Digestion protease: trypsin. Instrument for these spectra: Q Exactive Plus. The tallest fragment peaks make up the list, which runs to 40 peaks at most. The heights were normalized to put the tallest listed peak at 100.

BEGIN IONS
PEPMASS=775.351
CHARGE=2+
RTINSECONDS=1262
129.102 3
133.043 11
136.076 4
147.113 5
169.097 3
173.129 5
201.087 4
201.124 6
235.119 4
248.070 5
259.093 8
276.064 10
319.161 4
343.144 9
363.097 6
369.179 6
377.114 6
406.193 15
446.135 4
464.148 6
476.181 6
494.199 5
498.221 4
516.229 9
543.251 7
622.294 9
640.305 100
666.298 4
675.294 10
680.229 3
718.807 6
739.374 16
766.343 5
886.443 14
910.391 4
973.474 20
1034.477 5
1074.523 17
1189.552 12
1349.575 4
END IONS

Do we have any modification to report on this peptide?
Yes. Modification(s): carbamidomethylation on C3.

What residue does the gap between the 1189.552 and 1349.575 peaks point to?
The peaks are 160.023 apart, matching cysteine (C) with carbamidomethylation with residue mass 160.031.

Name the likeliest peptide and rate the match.
LSC(cam)DTSFVPHSGDK
Confidence in the match: confident

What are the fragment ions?
y6+ 640.305; y9+ 973.474; y10+ 1074.523; y7+ 739.374; y4+ 406.193; y8+ 886.443; y11+ 1189.552; C(cam) immonium 133.043; y12++ 675.294; int(C(cam)D) 276.064; y6-H2O+ 622.294; b3-H2O+ 343.144; y5+ 543.251; y13++ 718.807; int(SC(cam)DT) 464.148; int(SC(cam)D) 363.097; b2+ 201.124; b4+ 476.181; int(C(cam)DT) 377.114; int(PHSGD) 494.199; parent-H2O++ 766.343; a2+ 173.129; int(SC(cam)) 248.070; y1+ 147.113; y12+ 1349.575; int(PH) 235.119; y3+ 319.161; b8+ 910.391; y1-H2O+ 129.102

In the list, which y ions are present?
y1, y3, y4, y5, y6, y7, y8, y9, y10, y11, y12 and y13.

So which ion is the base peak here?
The peak at m/z 640.305 is the ion y6+, which here means the last 6 residues (PHSGDK), charge 1+.